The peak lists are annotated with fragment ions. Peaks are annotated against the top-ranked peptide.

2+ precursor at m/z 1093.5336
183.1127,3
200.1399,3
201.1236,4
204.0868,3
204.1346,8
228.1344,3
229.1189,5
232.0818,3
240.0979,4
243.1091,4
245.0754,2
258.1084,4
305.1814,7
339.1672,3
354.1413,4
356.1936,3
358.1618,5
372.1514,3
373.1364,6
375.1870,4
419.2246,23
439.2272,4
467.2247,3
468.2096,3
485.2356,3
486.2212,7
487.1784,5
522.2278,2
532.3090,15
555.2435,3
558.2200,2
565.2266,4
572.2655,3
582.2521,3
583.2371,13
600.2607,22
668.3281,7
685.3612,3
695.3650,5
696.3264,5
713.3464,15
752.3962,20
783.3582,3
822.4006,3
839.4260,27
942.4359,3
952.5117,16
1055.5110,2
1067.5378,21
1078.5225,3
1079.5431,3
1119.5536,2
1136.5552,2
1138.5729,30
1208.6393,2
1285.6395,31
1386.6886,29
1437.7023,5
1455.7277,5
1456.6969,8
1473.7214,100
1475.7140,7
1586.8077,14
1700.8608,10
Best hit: unassigned
Neutral mass: 2185.053 Da

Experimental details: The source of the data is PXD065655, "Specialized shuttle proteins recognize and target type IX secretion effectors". The material is from Flavobacterium johnsoniae. Recorded for this sample: strain: CJ1827 (streptomycin-resistant derivative of ATCC 17061); material: cell lysate; medium: Casitone Yeast Extract (CYE); extract: anti-GFP co-immunoprecipitation after DSSO cross-linking. Proteins were subjected to digestion with trypsin. The spectra were recorded on Q Exactive Plus. Fragments with a clear isotope pattern were recalculated as singly charged ions.